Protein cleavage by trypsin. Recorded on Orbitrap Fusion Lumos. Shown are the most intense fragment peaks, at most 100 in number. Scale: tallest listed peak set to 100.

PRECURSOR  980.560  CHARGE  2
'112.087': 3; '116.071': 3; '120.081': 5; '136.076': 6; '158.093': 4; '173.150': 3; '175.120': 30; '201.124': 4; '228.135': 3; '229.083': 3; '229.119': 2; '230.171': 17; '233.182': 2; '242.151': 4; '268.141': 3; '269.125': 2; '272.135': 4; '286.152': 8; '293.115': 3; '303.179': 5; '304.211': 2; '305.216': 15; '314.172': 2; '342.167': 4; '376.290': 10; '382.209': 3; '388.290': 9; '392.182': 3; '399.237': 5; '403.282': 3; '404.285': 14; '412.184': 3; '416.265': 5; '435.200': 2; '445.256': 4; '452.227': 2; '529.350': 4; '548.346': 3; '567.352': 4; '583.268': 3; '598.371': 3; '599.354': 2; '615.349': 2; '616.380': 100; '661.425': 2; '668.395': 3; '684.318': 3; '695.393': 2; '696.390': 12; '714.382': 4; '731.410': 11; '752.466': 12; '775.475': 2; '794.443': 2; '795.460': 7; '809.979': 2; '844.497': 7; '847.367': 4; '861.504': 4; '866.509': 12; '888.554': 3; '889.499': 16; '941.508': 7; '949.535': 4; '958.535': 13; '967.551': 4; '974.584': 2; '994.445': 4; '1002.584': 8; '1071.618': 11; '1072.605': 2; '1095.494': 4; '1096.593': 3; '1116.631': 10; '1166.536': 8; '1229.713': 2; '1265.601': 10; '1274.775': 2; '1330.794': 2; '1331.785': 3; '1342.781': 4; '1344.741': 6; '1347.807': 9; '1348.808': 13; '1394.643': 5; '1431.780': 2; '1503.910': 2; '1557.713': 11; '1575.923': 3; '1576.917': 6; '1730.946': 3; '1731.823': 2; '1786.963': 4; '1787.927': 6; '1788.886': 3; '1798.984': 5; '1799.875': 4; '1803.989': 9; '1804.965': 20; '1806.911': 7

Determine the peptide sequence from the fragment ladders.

Precursor m/z 980.560 at 2+ works out to 1959.105 Da neutral mass.

Series: y; read from: C-terminus; start: water plus a proton (19.018):
y1 175.120: +156.102 = R
y2 303.179: +128.059 = Q
y3 416.265: +113.086 = L/I
y4 529.350: +113.085 = L/I
y5 616.380: +87.030 = S
y6 731.410: +115.030 = D
y7 844.497: +113.087 = L/I
y8 958.535: +114.038 = N
y9 1071.618: +113.083 = L/I
What remains between the final y ion and the whole peptide (MH+)? 888.49 = an unread stretch

b series from the N-terminal end, starting value H+ (1.007):
b2 229.083: +228.076 = possibly M + P, or N + N
b3 342.167: +113.084 = L/I
b5 889.499: +547.332 = possibly D + K(+304.21)
b6 1002.584: +113.085 = L/I
b7 1116.631: +114.047 = N
b8 1229.713: +113.082 = L/I
b9 1344.741: +115.028 = D
b10 1431.780: +87.039 = S

Reading, N- to C-terminus: [228.076]L[547.332]LNLDSLLQR (unresolved stretches are given as masses). Mass does not tell L from I, so L stands for either.

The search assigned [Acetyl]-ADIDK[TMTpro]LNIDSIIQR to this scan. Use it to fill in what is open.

228.076 Da is [Acetyl]-AD, whose residues add up to 228.075.
547.332 Da is DK[TMTpro], whose residues add up to 547.329.
The peptide's calculated mass is 1959.096 Da.

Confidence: 99%
Labelled peaks:
112.087 imm. R-NH3
158.093 y1-NH3
175.120 y1
201.124 int(SI)
228.135 int(LN)
229.083 b2
229.119 int(DI)
242.151 int(IQ)
286.152 y2-NH3
303.179 y2
305.216 tag ion
314.172 a3
342.167 b3
399.237 y3-NH3
416.265 y3
529.350 y4
598.371 y5-H2O
599.354 y5-NH3
616.380 y5
661.425 int(IDK[TMTpro])
714.382 y6-NH3
731.410 y6
752.466 y10++
809.979 y11++
844.497 y7
861.504 a5
889.499 b5
941.508 y8-NH3
958.535 y8
974.584 a6
1002.584 b6
1071.618 y9
1116.631 b7
1229.713 b8
1344.741 b9
1431.780 b10